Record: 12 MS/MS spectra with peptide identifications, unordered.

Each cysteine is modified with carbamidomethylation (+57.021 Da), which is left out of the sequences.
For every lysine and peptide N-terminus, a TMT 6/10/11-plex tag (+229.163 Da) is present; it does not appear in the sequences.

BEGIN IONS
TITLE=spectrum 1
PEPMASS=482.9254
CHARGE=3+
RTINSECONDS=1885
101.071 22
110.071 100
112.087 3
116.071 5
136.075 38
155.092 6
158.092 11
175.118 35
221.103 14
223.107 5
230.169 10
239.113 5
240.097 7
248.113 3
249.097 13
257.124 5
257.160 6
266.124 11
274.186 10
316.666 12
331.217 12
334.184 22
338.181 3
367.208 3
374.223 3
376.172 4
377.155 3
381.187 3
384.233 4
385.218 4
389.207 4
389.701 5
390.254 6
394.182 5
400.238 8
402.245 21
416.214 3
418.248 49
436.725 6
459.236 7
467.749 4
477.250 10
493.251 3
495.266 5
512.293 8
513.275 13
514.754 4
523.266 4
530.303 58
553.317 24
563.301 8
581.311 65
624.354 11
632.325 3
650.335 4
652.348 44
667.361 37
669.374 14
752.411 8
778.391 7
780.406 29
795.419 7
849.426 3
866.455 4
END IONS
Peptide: TSYAQHQQVR
ID confidence: 0.99
Ion assignments: {"101.071": "Q immonium", "110.071": "H immonium", "112.087": "R-NH3 immonium", "136.075": "Y immonium", "158.092": "y1-NH3", "175.118": "y1", "230.169": "cleaved tag", "257.124": "int QQ", "257.160": "y2-NH3", "266.124": "int QH", "274.186": "y2", "331.217": "b1", "334.184": "y5++", "384.233": "y3-H2O", "385.218": "y3-NH3", "389.701": "y6-NH3++", "390.254": "a2", "394.182": "int QHQ", "400.238": "b2-H2O", "402.245": "y3", "418.248": "b2", "459.236": "b6++", "477.250": "precursor-NH3+++", "493.251": "int HQQV", "512.293": "y4-H2O", "513.275": "y4-NH3", "514.754": "b7-NH3++", "523.266": "b7++", "530.303": "y4", "553.317": "a3", "563.301": "b3-H2O", "581.311": "b3", "624.354": "a4", "650.335": "y5-NH3", "652.348": "b4", "667.361": "y5", "752.411": "a5", "778.391": "y6-NH3", "780.406": "b5", "795.419": "y6", "849.426": "y7-NH3", "866.455": "y7"}

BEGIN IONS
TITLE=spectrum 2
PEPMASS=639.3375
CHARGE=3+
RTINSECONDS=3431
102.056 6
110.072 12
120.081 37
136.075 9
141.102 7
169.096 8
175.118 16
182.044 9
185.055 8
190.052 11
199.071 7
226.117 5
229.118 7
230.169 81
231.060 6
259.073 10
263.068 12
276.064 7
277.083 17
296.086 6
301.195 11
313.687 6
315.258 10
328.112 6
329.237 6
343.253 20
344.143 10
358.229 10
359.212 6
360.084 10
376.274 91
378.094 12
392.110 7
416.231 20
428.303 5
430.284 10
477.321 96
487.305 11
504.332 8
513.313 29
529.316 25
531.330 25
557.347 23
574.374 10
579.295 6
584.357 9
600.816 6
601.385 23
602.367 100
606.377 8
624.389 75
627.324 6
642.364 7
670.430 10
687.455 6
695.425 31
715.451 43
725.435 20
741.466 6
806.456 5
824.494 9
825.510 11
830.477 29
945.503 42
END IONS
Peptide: ISTAIDDM[Oxidation]EAFTK
ID confidence: 0.99
Ion assignments: {"102.056": "E immonium", "120.081": "F immonium", "229.118": "int ID", "230.169": "cleaved tag", "231.060": "int DD", "259.073": "int M[Oxidation]E-H2O", "263.068": "int DM[Oxidation]", "277.083": "int M[Oxidation]E", "315.258": "a1", "343.253": "b1", "344.143": "int IDD", "376.274": "y1", "378.094": "int DDM[Oxidation]", "392.110": "int DM[Oxidation]E", "430.284": "b2", "477.321": "y2", "531.330": "b3", "574.374": "a4", "584.357": "b4-H2O", "602.367": "b4", "606.377": "y3-H2O", "624.389": "y3", "687.455": "a5", "695.425": "y4", "715.451": "b5", "806.456": "y5-H2O", "830.477": "b6", "945.503": "b7"}

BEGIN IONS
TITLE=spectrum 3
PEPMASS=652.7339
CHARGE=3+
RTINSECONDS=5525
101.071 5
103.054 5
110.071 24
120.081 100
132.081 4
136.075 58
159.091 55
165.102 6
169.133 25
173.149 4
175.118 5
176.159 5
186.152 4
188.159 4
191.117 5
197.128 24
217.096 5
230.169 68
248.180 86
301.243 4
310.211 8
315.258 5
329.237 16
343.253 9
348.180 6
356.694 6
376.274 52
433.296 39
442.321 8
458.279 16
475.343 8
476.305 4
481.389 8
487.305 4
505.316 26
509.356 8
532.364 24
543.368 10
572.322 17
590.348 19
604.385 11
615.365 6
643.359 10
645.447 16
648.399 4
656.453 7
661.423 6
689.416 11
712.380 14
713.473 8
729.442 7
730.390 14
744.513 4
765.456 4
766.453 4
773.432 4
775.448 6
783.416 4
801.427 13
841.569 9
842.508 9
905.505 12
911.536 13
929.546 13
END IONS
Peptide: VLTLGESWPVLVGK
ID confidence: 0.99
Ion assignments: {"159.091": "W immonium", "230.169": "cleaved tag", "301.243": "a1", "310.211": "int PVL", "329.237": "b1", "376.274": "y1", "433.296": "y2", "442.321": "b2", "532.364": "y3", "543.368": "b3", "645.447": "y4", "656.453": "b4", "713.473": "b5", "744.513": "y5", "841.569": "y6", "842.508": "b6", "911.536": "b7-H2O", "929.546": "b7"}

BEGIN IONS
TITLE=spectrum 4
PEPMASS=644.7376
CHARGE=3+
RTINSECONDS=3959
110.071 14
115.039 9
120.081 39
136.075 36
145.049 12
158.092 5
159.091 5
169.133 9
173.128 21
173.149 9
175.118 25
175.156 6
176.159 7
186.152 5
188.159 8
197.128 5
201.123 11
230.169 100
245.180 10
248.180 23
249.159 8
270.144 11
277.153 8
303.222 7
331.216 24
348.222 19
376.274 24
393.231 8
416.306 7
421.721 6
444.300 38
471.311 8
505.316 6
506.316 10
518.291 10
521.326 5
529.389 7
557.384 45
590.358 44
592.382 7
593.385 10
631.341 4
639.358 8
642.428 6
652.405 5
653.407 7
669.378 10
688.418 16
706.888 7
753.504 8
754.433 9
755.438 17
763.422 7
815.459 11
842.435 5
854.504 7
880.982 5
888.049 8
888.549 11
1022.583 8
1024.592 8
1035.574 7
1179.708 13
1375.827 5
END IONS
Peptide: TLLPVPGYKEK
ID confidence: 0.98
Ion assignments: {"136.075": "Y immonium", "230.169": "cleaved tag", "303.222": "a1", "331.216": "b1", "376.274": "y1", "416.306": "a2", "444.300": "b2", "505.316": "y2", "529.389": "a3", "557.384": "b3", "590.358": "y6++", "688.418": "y8++", "753.504": "b5", "1179.708": "y6", "1375.827": "y8"}

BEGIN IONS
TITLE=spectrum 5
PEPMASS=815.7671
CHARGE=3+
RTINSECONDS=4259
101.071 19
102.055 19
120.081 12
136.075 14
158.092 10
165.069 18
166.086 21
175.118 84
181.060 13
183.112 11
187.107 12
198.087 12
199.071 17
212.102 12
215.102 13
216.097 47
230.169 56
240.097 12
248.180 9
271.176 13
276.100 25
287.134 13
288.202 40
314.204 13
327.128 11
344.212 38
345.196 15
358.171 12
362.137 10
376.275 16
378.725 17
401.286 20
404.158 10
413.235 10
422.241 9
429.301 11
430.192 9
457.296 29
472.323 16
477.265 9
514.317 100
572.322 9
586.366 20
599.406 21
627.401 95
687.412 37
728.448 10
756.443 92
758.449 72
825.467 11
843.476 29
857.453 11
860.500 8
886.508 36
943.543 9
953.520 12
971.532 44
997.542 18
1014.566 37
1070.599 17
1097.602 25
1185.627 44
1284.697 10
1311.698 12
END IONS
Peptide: NLGIESQVDVM[Oxidation]QQATNAILR
ID confidence: 0.99
Ion assignments: {"101.071": "Q immonium", "102.055": "E immonium", "158.092": "y1-NH3", "175.118": "y1", "187.107": "int VD-CO", "198.087": "int SQ-H2O", "215.102": "int VD", "216.097": "int SQ", "230.169": "cleaved tag", "271.176": "y2-NH3", "276.100": "int M[Oxidation]Q", "287.134": "int ATN", "288.202": "y2", "344.212": "b1", "358.171": "int ATNA", "362.137": "int DVM[Oxidation]", "401.286": "y3", "404.158": "int M[Oxidation]QQ", "413.235": "int LGIE", "429.301": "a2", "430.192": "int SQVD", "457.296": "b2", "472.323": "y4", "514.317": "b3", "586.366": "y5", "599.406": "a4", "627.401": "b4", "687.412": "y6", "728.448": "a5", "756.443": "b5", "758.449": "y7", "825.467": "b6-H2O", "843.476": "b6", "886.508": "y8", "943.543": "a7", "953.520": "b7-H2O", "971.532": "b7", "997.542": "y9-NH3", "1014.566": "y9", "1070.599": "b8", "1097.602": "y10-CH4SO", "1185.627": "b9", "1284.697": "b10", "1311.698": "y12-CH4SO"}

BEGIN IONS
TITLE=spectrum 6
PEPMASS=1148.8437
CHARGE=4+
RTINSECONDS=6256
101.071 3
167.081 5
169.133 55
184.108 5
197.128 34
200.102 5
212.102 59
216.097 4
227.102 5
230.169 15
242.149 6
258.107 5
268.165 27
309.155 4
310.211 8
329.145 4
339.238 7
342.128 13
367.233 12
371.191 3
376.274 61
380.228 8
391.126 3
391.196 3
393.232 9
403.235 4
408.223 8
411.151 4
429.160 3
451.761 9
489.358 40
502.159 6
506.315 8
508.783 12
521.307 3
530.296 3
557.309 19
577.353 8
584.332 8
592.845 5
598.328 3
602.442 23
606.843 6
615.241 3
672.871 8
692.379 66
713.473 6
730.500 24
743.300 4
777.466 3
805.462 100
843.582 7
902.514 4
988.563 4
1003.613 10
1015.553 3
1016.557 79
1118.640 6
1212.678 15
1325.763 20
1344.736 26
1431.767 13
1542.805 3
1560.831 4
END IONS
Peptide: YLADLPNPVIPVAVYNEM[Oxidation]M[Oxidation]SLAQELQSPEDCIQLLK
ID confidence: 0.99
Ion assignments: {"101.071": "Q immonium", "169.133": "int PV-CO", "184.108": "int PN-CO", "197.128": "int PV", "200.102": "int AQ", "212.102": "int PN", "216.097": "int QS", "227.102": "int PE", "230.169": "cleaved tag", "242.149": "int LQ", "258.107": "int QE", "268.165": "int PVA", "309.155": "int PNP", "310.211": "int PVI", "329.145": "int AQE", "342.128": "int PED", "367.233": "int PVAV", "371.191": "int QEL", "376.274": "y1", "391.126": "int NEM[Oxidation]", "393.232": "b1", "408.223": "int PNPV", "429.160": "int SPED", "489.358": "y2", "502.159": "int PEDC", "506.315": "b2", "521.307": "int PNPVI", "530.296": "int PVAVY", "577.353": "b3", "602.442": "y3", "615.241": "int PEDCI", "672.871": "y9++", "692.379": "b4", "713.473": "y4-NH3", "730.500": "y4", "743.300": "int PEDCIQ", "777.466": "a5", "805.462": "b5", "843.582": "y5", "902.514": "b6", "988.563": "a7", "1003.613": "y6", "1016.557": "b7", "1118.640": "y7", "1212.678": "b9", "1325.763": "b10", "1344.736": "y9", "1431.767": "y10", "1542.805": "y11-NH3"}

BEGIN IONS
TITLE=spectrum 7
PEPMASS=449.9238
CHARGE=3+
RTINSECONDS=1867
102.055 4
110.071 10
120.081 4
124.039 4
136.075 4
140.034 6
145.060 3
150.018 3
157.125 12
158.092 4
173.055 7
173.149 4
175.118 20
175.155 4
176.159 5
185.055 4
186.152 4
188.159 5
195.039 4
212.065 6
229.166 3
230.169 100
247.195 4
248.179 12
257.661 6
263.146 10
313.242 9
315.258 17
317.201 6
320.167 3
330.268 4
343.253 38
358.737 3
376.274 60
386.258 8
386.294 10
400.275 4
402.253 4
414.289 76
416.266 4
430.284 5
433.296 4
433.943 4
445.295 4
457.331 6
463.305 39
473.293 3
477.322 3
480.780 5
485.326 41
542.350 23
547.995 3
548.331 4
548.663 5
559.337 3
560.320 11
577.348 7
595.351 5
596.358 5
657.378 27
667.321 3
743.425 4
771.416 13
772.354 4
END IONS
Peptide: LAAGDNNSK
ID confidence: 0.99
Ion assignments: {"145.060": "int GD-CO", "173.055": "int GD", "230.169": "cleaved tag", "315.258": "a1", "343.253": "b1", "376.274": "y1", "386.294": "a2", "414.289": "b2", "445.295": "y2-H2O", "457.331": "a3", "463.305": "y2", "485.326": "b3", "542.350": "b4", "559.337": "y3-H2O", "560.320": "y3-NH3", "577.348": "y3", "657.378": "b5", "743.425": "a6", "771.416": "b6"}

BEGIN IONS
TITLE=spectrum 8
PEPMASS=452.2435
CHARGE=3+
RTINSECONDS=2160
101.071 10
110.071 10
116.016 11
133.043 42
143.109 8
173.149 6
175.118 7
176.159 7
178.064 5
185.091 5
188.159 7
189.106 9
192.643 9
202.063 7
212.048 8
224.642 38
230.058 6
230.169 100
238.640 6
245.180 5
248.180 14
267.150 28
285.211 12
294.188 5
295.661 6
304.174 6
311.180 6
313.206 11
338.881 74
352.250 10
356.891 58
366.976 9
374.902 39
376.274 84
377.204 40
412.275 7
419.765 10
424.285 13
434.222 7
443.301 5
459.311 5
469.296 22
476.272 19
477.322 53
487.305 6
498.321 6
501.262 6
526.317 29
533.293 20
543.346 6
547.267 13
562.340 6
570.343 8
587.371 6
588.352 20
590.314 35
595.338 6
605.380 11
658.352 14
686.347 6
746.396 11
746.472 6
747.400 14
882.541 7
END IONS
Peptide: M[Oxidation]VGGCQTK
ID confidence: 0.99
Ion assignments: {"101.071": "Q immonium", "133.043": "C(cam) immonium", "230.169": "cleaved tag", "294.188": "y3-H2O++", "376.274": "y1", "377.204": "b1", "412.275": "b2-CH4SO", "459.311": "y2-H2O", "469.296": "b3-CH4SO", "476.272": "b2", "477.322": "y2", "526.317": "b4-CH4SO", "533.293": "b3", "587.371": "y3-H2O", "588.352": "y3-NH3", "590.314": "b4", "605.380": "y3", "686.347": "b5-CH4SO", "747.400": "y4-H2O"}

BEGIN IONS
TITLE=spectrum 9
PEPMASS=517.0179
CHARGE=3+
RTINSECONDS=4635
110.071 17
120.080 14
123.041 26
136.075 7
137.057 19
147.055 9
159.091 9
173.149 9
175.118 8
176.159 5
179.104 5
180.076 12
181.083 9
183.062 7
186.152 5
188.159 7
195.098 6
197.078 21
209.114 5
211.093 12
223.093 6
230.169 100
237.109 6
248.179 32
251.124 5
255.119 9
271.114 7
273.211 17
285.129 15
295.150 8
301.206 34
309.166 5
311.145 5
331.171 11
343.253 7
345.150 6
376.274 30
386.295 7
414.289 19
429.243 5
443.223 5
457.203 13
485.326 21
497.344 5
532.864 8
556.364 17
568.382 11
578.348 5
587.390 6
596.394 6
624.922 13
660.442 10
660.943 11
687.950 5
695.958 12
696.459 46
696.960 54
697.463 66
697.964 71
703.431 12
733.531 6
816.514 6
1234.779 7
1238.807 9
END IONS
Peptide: ALAAFLKK
ID confidence: 0.99
Ion assignments: {"120.080": "F immonium", "230.169": "cleaved tag", "273.211": "a1", "301.206": "b1", "376.274": "y1", "386.295": "a2", "414.289": "b2", "485.326": "b3", "497.344": "y4++", "532.864": "y5++", "556.364": "b4", "568.382": "y6++", "587.390": "b7++", "624.922": "y7++", "703.431": "b5", "733.531": "y2", "816.514": "b6"}

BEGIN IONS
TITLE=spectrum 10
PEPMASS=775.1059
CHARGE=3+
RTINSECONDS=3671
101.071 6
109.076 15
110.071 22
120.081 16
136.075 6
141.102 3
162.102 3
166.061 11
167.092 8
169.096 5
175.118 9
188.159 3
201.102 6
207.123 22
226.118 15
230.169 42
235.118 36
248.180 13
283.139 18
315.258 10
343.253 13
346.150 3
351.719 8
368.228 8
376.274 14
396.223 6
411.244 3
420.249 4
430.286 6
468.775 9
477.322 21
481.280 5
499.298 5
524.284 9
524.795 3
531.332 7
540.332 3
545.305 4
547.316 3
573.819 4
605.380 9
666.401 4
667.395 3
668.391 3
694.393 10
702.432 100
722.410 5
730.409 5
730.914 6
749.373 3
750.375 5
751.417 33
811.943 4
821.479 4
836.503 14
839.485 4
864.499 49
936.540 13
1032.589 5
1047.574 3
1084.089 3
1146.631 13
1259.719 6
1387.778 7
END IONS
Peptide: ISTYGLPAGGIQPHPQTK
ID confidence: 0.99
Ion assignments: {"101.071": "Q immonium", "110.071": "H immonium", "136.075": "Y immonium", "141.102": "int PA-CO", "169.096": "int PA", "207.123": "int PH-CO", "226.118": "int QP", "230.169": "cleaved tag", "235.118": "int PH", "283.139": "int PAGG", "315.258": "a1", "343.253": "b1", "351.719": "y4++", "376.274": "y1", "396.223": "int GIQP", "411.244": "y5-H2O++", "420.249": "y5++", "430.286": "b2", "468.775": "y6++", "477.322": "y2", "524.284": "int PAGGIQ", "531.332": "b3", "605.380": "y3", "666.401": "a4", "694.393": "b4", "702.432": "y4", "730.409": "y12++", "730.914": "y12++ M+1", "751.417": "b5", "821.479": "y5-H2O", "836.503": "a6", "839.485": "y5", "864.499": "b6", "936.540": "y6", "1032.589": "b8", "1047.574": "y7-NH3", "1146.631": "b10", "1259.719": "b11", "1387.778": "b12"}

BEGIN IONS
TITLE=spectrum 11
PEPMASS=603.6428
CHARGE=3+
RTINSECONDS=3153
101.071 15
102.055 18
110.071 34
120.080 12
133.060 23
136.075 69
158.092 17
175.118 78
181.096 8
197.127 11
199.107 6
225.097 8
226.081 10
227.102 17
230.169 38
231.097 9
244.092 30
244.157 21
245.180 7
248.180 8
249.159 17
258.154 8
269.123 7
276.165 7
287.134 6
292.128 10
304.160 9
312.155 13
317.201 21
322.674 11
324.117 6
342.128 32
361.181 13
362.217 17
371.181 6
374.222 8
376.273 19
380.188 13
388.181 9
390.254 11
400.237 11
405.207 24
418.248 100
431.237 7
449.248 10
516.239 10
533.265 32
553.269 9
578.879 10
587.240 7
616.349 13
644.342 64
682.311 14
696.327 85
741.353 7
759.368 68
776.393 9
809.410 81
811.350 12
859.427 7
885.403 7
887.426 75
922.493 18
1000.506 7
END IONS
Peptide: STPEDQILYQTER
ID confidence: 0.99
Ion assignments: {"101.071": "Q immonium", "102.055": "E immonium", "136.075": "Y immonium", "158.092": "y1-NH3", "175.118": "y1", "181.096": "int TP-H2O", "199.107": "int TP", "227.102": "int PE", "230.169": "cleaved tag", "231.097": "int TE", "244.092": "int DQ", "287.134": "y2-NH3", "292.128": "int YQ", "304.160": "y2", "317.201": "b1", "324.117": "int PED-H2O", "342.128": "int PED", "388.181": "y3-NH3", "390.254": "a2", "400.237": "b2-H2O", "405.207": "y3", "418.248": "b2", "516.239": "y4-NH3", "533.265": "y4", "616.349": "a4", "644.342": "b4", "696.327": "y5", "741.353": "b5-H2O", "759.368": "b5", "809.410": "y6", "859.427": "a6", "887.426": "b6", "922.493": "y7", "1000.506": "b7"}

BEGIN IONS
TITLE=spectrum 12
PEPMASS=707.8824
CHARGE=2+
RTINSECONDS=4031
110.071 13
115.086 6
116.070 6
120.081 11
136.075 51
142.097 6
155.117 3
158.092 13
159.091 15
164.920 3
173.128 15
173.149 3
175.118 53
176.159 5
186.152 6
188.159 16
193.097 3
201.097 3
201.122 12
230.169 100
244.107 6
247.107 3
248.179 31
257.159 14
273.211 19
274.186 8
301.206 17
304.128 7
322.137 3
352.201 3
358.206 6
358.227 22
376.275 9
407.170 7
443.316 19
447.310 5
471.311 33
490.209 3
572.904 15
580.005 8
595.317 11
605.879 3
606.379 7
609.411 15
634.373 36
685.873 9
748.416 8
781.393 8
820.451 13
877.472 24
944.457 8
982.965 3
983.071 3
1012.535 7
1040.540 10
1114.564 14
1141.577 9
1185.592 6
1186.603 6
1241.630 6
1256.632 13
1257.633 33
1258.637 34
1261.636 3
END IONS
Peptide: AGLYWGYTVR
ID confidence: 0.99
Ion assignments: {"136.075": "Y immonium", "158.092": "y1-NH3", "159.091": "W immonium", "173.128": "int TV-CO", "175.118": "y1", "201.122": "int TV", "230.169": "cleaved tag", "244.107": "int WG", "257.159": "y2-NH3", "273.211": "a1", "274.186": "y2", "301.206": "b1", "304.128": "int GYT-H2O", "322.137": "int GYT", "358.206": "y3-NH3", "358.227": "b2", "407.170": "int YWG", "443.316": "a3", "471.311": "b3", "595.317": "y5", "606.379": "a4", "634.373": "b4", "781.393": "y6", "820.451": "b5", "877.472": "b6", "944.457": "y7", "1012.535": "a7", "1040.540": "b7", "1114.564": "y9", "1141.577": "b8"}

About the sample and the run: Biological source: Mus musculus. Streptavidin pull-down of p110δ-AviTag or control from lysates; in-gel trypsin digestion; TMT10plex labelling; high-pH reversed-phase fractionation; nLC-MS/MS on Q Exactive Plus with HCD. Recorded for this sample: material: CD4+ T cell blasts; extract: streptavidin affinity purification; mixed: p110δ-AviTag vs control pull-down, unstimulated vs TCR-stimulated. Proteolysis was carried out with trypsin. Instrument: Q Exactive Plus, HCD.